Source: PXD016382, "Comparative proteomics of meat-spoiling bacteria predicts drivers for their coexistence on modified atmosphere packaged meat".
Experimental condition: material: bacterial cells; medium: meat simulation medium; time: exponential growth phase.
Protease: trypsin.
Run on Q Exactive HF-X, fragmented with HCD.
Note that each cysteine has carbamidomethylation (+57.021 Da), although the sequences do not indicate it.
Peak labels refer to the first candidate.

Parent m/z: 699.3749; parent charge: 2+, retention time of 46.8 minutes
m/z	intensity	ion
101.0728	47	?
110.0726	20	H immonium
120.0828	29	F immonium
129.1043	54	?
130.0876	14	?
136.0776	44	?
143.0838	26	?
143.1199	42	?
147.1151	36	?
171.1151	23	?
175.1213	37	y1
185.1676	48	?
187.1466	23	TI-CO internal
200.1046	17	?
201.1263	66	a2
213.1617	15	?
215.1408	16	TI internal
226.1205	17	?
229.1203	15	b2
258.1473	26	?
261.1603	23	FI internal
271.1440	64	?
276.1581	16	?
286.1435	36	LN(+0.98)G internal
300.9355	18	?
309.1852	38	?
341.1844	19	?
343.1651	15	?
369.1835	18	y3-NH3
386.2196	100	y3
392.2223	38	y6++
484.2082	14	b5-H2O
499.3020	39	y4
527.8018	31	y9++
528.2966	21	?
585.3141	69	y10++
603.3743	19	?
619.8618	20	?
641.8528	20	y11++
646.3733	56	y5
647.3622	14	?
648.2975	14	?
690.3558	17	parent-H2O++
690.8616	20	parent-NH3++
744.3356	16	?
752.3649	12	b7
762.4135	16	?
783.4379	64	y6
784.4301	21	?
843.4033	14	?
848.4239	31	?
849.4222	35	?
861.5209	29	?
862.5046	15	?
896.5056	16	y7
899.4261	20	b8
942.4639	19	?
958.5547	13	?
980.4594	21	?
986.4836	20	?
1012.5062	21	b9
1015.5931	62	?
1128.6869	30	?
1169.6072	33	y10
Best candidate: DLN(+0.98)GTIHFIPNR [0.80]
Neutral mass: 1396.735 Da